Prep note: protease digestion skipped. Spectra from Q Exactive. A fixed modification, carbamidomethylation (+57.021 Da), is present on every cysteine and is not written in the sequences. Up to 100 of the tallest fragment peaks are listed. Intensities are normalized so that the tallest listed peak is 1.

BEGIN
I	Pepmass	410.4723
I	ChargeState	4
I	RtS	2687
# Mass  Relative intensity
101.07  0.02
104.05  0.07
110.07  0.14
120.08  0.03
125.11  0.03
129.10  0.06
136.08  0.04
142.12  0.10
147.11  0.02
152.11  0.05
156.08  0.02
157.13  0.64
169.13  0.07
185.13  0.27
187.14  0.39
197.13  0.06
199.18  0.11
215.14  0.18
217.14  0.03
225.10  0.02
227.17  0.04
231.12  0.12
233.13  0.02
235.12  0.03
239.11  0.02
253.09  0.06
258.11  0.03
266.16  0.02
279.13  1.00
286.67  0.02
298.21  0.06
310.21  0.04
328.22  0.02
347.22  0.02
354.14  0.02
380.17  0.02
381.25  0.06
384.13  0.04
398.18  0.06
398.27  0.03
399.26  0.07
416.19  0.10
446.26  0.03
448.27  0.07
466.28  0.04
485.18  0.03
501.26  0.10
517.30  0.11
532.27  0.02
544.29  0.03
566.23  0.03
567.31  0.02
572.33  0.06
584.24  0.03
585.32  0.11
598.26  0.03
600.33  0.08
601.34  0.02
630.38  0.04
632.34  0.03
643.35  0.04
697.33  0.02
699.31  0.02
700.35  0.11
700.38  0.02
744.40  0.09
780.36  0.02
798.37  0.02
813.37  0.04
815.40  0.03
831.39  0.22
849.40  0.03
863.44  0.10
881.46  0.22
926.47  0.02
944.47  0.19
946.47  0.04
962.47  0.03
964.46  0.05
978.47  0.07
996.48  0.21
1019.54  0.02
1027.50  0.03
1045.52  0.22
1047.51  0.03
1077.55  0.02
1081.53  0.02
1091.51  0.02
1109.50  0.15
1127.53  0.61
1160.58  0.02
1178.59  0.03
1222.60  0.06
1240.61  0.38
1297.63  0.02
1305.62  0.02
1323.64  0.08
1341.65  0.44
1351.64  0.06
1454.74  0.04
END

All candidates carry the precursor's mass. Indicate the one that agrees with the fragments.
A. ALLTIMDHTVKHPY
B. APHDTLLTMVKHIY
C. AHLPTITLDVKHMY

A, namely ALLTIMDHTVKHPY.

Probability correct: 0.99
Fragment annotation: 104.05 [imm M], 110.07 [imm H], 136.08 [imm Y], 157.13 [a2], 185.13 [b2], 187.14 [int. LT-CO], 197.13 [int. LT-H2O], 199.18 [int. LL-CO], 215.14 [int. LT], 225.10 [int. DH-CO], 227.17 [int. LL], 235.12 [int. HP], 239.11 [int. HT], 253.09 [int. DH], 266.16 [int. KH], 279.13 [y2], 298.21 [b3], 310.21 [int. LLT-H2O], 328.22 [int. LLT], 354.14 [int. DHT], 381.25 [b4-H2O], 384.13 [int. MDH], 398.18 [y3-H2O], 399.26 [b4], 416.19 [y3], 466.28 [int. HTVK], 485.18 [int. MDHT], 544.29 [y4], 643.35 [y5], 744.40 [y6], 881.46 [y7], 978.47 [y8-H2O], 996.48 [y8], 1127.53 [y9], 1222.60 [y10-H2O], 1240.61 [y10], 1323.64 [y11-H2O], 1341.65 [y11], 1454.74 [y12]